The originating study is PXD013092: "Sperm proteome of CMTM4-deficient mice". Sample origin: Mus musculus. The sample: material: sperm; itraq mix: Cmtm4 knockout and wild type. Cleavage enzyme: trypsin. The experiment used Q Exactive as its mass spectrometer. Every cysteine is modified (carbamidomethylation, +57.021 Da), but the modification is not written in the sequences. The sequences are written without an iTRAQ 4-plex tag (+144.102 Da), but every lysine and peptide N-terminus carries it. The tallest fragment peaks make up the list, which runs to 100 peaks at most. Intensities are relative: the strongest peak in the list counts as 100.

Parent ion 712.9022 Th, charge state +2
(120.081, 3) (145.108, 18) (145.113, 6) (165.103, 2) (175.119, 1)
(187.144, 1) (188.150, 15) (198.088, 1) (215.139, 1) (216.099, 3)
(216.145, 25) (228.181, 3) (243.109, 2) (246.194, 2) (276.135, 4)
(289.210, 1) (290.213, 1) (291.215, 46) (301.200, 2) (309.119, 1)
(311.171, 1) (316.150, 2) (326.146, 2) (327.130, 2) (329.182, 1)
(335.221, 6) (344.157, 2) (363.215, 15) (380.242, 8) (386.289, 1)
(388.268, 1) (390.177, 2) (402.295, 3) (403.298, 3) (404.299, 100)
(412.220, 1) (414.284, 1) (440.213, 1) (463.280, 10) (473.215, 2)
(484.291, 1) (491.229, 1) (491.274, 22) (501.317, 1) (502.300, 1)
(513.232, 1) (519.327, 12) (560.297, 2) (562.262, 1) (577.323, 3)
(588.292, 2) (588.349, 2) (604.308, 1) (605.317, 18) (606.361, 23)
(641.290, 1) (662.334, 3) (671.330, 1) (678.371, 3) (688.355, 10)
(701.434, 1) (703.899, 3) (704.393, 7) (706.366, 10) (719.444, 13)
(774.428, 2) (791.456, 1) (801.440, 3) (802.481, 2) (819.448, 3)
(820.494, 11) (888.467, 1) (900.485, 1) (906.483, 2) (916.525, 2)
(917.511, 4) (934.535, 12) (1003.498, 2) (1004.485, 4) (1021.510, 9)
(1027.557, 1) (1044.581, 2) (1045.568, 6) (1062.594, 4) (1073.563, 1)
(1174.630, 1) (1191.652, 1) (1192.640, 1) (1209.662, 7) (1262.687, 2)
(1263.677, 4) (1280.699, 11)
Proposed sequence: AFQNTLSDLK (prob. 99%)
Modified residues: only the fixed ones | Share of listed intensity explained: 86% | Bonds covered: 9 of 9 | Observed mass: 1423.790 Da | Residues whose order the peaks leave open: none
Peak labels: 120.081 [immonium F], 145.108 [intact tag], 187.144 [TL-CO internal], 188.150 [a1], 198.088 [NT-H2O internal], 215.139 [TL internal], 216.099 [NT internal], 216.145 [b1], 243.109 [QN internal], 276.135 [FQ internal], 291.215 [y1], 311.171 [NTL-H2O internal], 316.150 [LSD internal], 326.146 [QNT-H2O internal], 329.182 [NTL internal], 335.221 [a2], 344.157 [QNT internal], 363.215 [b2], 386.289 [y2-H2O], 390.177 [FQN internal], 404.299 [y2], 463.280 [a3], 491.229 [FQNT internal], 491.274 [b3], 501.317 [y3-H2O], 502.300 [y3-NH3], 519.327 [y3], 577.323 [a4], 588.292 [b4-NH3], 588.349 [y4-H2O], 605.317 [b4], 606.361 [y4], 678.371 [a5], 688.355 [b5-H2O], 701.434 [y5-H2O], 703.899 [precursor-H2O 2+], 704.393 [precursor-NH3 2+], 706.366 [b5], 719.444 [y5], 791.456 [a6], 801.440 [b6-H2O], 802.481 [y6-H2O], 819.448 [b6], 820.494 [y6], 888.467 [b7-H2O], 906.483 [b7], 916.525 [y7-H2O], 917.511 [y7-NH3], 934.535 [y7], 1003.498 [b8-H2O], 1004.485 [b8-NH3], 1021.510 [b8], 1044.581 [y8-H2O], 1045.568 [y8-NH3], 1062.594 [y8], 1191.652 [y9-H2O], 1192.640 [y9-NH3], 1209.662 [y9]